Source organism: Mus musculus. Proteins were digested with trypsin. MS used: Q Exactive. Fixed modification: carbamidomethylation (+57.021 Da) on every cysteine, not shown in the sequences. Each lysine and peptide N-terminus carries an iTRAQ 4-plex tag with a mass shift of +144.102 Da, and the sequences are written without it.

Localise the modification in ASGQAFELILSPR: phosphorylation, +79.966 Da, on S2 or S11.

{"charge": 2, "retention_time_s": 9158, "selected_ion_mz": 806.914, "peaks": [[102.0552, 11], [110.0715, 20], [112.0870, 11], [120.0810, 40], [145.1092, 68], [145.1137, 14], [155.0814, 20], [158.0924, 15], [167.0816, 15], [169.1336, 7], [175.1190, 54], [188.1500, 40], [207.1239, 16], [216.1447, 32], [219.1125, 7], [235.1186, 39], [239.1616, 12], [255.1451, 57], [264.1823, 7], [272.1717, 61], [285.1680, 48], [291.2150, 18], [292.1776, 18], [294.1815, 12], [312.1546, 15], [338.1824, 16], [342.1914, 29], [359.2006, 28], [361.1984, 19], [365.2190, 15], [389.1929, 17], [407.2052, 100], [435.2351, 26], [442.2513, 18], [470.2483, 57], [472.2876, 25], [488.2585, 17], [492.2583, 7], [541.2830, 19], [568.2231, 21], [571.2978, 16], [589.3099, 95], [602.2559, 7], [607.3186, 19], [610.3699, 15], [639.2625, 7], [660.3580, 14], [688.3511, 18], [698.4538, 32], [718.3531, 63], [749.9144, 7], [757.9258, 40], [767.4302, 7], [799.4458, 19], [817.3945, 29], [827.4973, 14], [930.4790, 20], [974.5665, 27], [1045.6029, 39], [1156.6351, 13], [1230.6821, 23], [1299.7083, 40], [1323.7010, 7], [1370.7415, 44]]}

Judged by y3 at 359.2006, y6 at 698.4538 and y9 at 1045.6029, the fit is to S2 and not to S11. S2 carries the modification: AS[Phospho]GQAFELILSPR.

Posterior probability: 99%
Assigned peaks:
102.0552  imm E
112.0870  imm R-NH3
120.0810  imm F
145.1092  tag ion
158.0924  y1-NH3
175.1190  y1
188.1500  a1
216.1447  b1
219.1125  internal AF
255.1451  y2-NH3
272.1717  y2
285.1680  b2-H3PO4
342.1914  b3-H3PO4
359.2006  y3
470.2483  b4-H3PO4
472.2876  y4
541.2830  b5-H3PO4
568.2231  b4
639.2625  b5
688.3511  b6-H3PO4
698.4538  y6
757.9258  parent-H3PO4++
817.3945  b7-H3PO4
827.4973  y7
930.4790  b8-H3PO4
974.5665  y8
1045.6029  y9
1156.6351  b10-H3PO4
1230.6821  y11
1299.7083  y12-H3PO4